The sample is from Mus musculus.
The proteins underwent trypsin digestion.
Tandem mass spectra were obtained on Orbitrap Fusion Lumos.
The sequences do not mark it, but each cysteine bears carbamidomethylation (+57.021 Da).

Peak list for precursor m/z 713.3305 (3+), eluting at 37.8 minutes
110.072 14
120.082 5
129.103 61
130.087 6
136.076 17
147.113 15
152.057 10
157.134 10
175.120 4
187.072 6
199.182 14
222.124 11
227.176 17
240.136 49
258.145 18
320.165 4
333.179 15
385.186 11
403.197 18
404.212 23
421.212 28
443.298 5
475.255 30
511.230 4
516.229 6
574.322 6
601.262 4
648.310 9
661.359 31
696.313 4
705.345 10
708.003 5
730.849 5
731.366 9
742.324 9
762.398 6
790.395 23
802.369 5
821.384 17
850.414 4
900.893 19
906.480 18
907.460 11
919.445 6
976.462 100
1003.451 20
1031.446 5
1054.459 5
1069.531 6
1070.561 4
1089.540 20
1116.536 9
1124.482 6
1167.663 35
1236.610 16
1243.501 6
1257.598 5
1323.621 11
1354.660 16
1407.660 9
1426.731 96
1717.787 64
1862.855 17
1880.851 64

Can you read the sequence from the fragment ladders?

The 3+ precursor ion, m/z 713.3305, has neutral mass 2136.970 Da.

y ladder, read from the C-terminal end, beginning with water plus a proton (19.018):
y1 147.113: +128.095 = K
y? 333.179: +186.066 = possibly W, or A + D, or E + G
y? 404.212: +71.033 = A
y? 475.255: +71.043 = A
y? 574.322: +99.067 = V
y? 661.359: +87.037 = S
y? 790.395: +129.036 = E
y? 919.445: +129.050 = E
y? 976.462: +57.017 = G
y? 1089.540: +113.078 = L/I
y? 1236.610: +147.070 = F
y? 1717.787: +481.177 = unidentified residues
y? 1880.851: +163.064 = Y
The whole peptide (MH+) lies 257.13 above the last y ion, matching possibly A + W, or E + K

Reading from the N-terminal end, the b series starts at a proton (1.007):
b2 258.145: +257.138 = possibly E + K, or R + T
b3 421.212: +163.067 = Y
b? 1862.855: +1441.643 = unidentified residues
Gap from the last b ion to MH+ - H2O: 257.11 = possibly A + W, or E + Q

Given the precursor mass, the b ion at 1862.855 and the y ion at 333.179 break bonds that are 57.05 apart: G
Given the precursor mass, the b ion at 1862.855 and the y ion at 147.113 break bonds that are 129.02 apart: E

Together the steps give (257.138 Da)Y(481.177 Da)FLGEESVAAGEK, with each open stretch written as its mass. I and L are not distinguished.

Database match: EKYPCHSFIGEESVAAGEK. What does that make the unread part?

EK accounts for the 257.138 gap (calc. 257.138).
PC[+57.0215]HS accounts for the 481.177 gap (calc. 481.174).
The peptide's calculated mass is 2136.979 Da.

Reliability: 99%
Ion assignments: 110.072 H immonium; 120.082 F immonium; 129.103 y1-18; 130.087 y1-17; 136.076 Y immonium; 147.113 y1; 187.072 internal GE; 240.136 b2-18; 258.145 b2; 333.179 y3; 403.197 b3-18; 404.212 y4; 421.212 b3; 475.255 y5; 516.229 b8-18^2; 574.322 y6; 661.359 y7; 730.849 y14^2; 790.395 y8; 802.369 y15-17^2; 919.445 y9; 976.462 y10; 1031.446 b8-18; 1089.540 y11; 1236.610 y12; 1323.621 y13; 1717.787 y16; 1862.855 b17; 1880.851 y17